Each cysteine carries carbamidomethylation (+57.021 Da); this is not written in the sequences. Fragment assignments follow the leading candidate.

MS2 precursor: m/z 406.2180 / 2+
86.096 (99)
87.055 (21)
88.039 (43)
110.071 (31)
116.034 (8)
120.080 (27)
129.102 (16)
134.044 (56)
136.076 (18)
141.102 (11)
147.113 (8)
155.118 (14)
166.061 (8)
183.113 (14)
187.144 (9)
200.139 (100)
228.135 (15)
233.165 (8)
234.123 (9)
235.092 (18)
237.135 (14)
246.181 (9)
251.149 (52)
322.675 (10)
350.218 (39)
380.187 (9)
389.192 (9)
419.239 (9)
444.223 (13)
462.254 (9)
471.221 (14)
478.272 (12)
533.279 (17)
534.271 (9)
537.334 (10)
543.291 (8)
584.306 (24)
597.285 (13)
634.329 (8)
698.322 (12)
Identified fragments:
  86.096 imm L/I
  87.055 a1
  88.039 imm D
  110.071 imm H
  116.034 y1-18
  134.044 y1
  200.139 a2
  228.135 b2
  235.092 y2
  237.135 int. HV
  251.149 int. LH
  350.218 int. LHV
  471.221 y4
  478.272 b4
  584.306 y5
Call: NLLHVTD
Match confidence: strong
Mods: none
Molecular formula: C35H58N10O12
Calculated monoisotopic mass: 810.4236 Da
Error: -2.6 ppm
Backbone bonds with an ion: 5 of 6
Neutral mass: 810.421 Da
Specificity: one end was not made by the enzyme

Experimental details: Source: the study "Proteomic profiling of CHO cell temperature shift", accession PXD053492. organism=Cricetulus griseus. Recorded for this sample: strain: CHO-K1 (monoclonal antibody producing); material: cells; medium: SFM-II; treatment: temperature shift to 31 °C. The protein sample was treated with trypsin for digestion. Acquisition details: instrument Orbitrap Eclipse, fragmentation HCD.